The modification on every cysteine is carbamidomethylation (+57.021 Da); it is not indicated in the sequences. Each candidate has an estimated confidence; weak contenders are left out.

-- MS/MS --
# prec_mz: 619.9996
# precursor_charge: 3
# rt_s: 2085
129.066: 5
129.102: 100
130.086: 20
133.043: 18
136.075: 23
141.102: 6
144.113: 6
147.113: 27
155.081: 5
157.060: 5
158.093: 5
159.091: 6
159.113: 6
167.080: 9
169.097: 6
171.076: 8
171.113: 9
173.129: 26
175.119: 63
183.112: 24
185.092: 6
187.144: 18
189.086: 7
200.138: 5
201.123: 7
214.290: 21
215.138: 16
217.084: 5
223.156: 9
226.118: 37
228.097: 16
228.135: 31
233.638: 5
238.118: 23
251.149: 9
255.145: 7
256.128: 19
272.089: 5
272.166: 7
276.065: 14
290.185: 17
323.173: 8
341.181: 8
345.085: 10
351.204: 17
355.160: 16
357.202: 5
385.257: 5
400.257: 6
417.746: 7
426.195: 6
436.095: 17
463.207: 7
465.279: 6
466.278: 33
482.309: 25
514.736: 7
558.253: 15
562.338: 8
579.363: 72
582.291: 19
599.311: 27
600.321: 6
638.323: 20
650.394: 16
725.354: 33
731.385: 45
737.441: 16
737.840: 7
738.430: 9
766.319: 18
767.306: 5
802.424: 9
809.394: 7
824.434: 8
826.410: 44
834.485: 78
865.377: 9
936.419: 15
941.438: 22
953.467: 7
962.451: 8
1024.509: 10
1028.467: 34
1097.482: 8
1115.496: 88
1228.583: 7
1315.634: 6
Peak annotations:
y1-NH3: 158.093
y1: 175.119
b2-NH3: 226.118
internal APS-H2O: 238.118
internal APS: 256.128
y5++: 290.185
internal PQE: 355.160
y3: 385.257
y8++: 417.746
y4-NH3: 465.279
y4: 482.309
y5-NH3: 562.338
y5: 579.363
b5-NH3: 582.291
b5: 599.311
y6: 650.394
y7: 737.441
b7: 824.434
y8: 834.485
b8: 953.467
b9: 1024.509
Proposed sequence: KNIENPQEAPSAPPPIR, confident
Calculated mass: 1856.9745 Da; Precursor error: +1.3 ppm; Intensity explained: 32%; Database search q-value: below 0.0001; Protein: WH1 domain-containing protein (DPMN_088848, A0A9D4KVA4); Organism: Dreissena polymorpha; Precursor neutral mass: 1856.977 Da; Stretches of unproven order: K1-N5, P6-Q7, P15-I16

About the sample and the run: Species of origin: Dreissena polymorpha. Proteolytic enzyme: trypsin. The instrument was Q Exactive HF.